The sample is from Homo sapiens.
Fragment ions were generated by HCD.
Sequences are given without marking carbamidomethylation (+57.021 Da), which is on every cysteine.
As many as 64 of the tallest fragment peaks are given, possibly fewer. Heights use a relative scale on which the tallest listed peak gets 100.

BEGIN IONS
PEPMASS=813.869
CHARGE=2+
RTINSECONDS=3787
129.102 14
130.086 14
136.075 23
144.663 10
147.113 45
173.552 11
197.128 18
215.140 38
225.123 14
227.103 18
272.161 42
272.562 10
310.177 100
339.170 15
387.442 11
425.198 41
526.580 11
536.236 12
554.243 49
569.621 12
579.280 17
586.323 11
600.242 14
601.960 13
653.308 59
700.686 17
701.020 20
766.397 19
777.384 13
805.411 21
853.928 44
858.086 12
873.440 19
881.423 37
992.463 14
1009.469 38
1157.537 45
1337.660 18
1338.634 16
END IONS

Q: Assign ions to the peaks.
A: 147.113 -> y1 +K; 310.177 -> y2 +Y; 425.198 -> y3 +D; 554.243 -> y4 +E; 653.308 -> y5 +V; 766.397 -> y6 +L; 881.423 -> y7 +D; 1009.469 -> y8 +Q; 129.102 -> y1-H2O; 130.086 -> y1-NH3; 536.236 -> y4-H2O; 992.463 -> y8-NH3; 225.123 -> b2-H2O; 339.170 -> b3-H2O; 600.242 -> b5-H2O; 215.140 -> a2; 136.075 -> immonium Y

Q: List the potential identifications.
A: ELNNM[Oxidation]QDLVEDYK [0.99]

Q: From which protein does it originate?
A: Keratin, type II cytoskeletal 2 epidermal (KRT2, P35908), residues 253 to 265.

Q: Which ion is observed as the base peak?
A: The peak at m/z 310.177 belongs to y2, i.e. the last 2 residues (YK), charge 1+.